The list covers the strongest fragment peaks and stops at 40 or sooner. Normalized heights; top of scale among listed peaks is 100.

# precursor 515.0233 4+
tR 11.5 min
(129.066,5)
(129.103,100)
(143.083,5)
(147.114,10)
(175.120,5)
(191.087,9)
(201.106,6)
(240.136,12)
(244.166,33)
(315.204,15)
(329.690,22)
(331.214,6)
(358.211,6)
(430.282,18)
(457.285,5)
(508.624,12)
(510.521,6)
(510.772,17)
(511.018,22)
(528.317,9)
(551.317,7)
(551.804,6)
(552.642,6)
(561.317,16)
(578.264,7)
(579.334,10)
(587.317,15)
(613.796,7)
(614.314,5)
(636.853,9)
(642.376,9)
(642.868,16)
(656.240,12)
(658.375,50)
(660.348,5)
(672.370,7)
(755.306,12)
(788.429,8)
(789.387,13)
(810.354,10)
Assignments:
- y1, 175.120
- y6^2+, 329.690
- y3, 331.214
- y4, 430.282
- precursor-18^4+, 510.521
- precursor-17^4+, 510.772
- y5, 561.317
- b11-17^2+, 578.264
- y12^2+, 579.334
- b5-17, 656.240
- y6, 658.375
- b6-17, 755.306
Sequence: QYDHEVKGGSAVKPMVGVR
P(correct): 90%
Chemical formula: C89H145N27O27S
Monoisotopic mass: 2056.0524 Da
Precursor error: +5.7 ppm
Share of listed intensity explained: 33%
Backbone bonds with an ion: 6 of 18
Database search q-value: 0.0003
From protein: Phosphoribosylformylglycinamidine synthase subunit PurL (purL, A0A4P6HMW7)
Precursor neutral mass: 2056.064 Da

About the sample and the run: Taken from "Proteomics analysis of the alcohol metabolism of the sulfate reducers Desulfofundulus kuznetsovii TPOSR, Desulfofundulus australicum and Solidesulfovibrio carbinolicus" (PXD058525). Mid-exponential cells pelleted, sonicated, reduced (DTT), urea-denatured, acrylamide-alkylated, protein aggregation capture on magnetic beads, on-bead trypsin digestion, C8 cleanup; label-free nLC-MS/MS on Orbitrap Exploris 480. Sample details: material: cells; genotype: wild type; treatment: electron donor: ethanol; dose: 20 mM; medium: sulfate basal medium with cobalt and vitamin B12; time: mid-exponential phase. Cleaved with trypsin. Acquired on Orbitrap Exploris 480 with HCD.